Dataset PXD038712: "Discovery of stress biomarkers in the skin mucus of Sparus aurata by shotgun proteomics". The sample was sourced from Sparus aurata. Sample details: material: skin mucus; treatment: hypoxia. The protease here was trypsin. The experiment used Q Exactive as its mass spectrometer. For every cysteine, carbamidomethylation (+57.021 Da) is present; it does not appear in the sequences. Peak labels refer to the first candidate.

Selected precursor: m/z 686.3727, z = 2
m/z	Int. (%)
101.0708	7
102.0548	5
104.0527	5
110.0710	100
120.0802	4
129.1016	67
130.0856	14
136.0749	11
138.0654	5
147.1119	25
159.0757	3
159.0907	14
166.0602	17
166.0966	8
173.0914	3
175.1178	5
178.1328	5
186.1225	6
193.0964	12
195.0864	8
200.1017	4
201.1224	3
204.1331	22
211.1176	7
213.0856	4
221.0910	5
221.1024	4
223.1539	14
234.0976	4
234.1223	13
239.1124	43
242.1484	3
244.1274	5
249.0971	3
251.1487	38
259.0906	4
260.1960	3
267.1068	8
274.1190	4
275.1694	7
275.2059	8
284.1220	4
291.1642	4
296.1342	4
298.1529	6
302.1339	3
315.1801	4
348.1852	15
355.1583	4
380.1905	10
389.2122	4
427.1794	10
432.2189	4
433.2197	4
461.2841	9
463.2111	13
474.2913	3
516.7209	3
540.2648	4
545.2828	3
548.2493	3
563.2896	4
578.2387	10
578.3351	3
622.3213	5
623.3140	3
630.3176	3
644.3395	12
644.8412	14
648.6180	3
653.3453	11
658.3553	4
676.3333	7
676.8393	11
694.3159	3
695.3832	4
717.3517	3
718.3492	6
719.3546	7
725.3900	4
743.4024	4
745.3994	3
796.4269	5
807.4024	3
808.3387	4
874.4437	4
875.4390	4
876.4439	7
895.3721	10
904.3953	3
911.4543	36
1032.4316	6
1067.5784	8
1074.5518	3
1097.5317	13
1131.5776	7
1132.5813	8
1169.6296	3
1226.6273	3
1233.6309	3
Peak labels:
y1	147.1119
y2	275.2059
y3	461.2841
y10²⁺	578.3351
b7	725.3900
b8	796.4269
b9	911.4543
b10	1097.5317
y1-H2O	129.1016
y1-NH3	130.0856
y5-NH3	630.3176
b10-H2O²⁺	540.2648
W immonium	159.0907
Putative peptide: TDRAPLAADWKK, secure
Mods: none
Molecular formula: C61H98N18O18
Calculated mass: 1370.7306 Da
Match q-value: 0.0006
Protein: Phosphatidylinositol transfer protein alpha isoform (PITPNA, A0A671Y4W1)
Location: 164-175
Species: Sparus aurata
Measured neutral mass: 1370.731 Da
Order not fixed by the main ion series: T1-D2, R3-A7
Probably mixed in: LHETAAMAAQHSMVDDGSGK/3 at m/z 685.98, with y2 204.1331, b2 251.1487, y3 291.1642, y4 348.1852, b3 380.1905, y5 463.2111, y6 578.2387, b6 623.3140, y9 895.3721, y10 1032.4316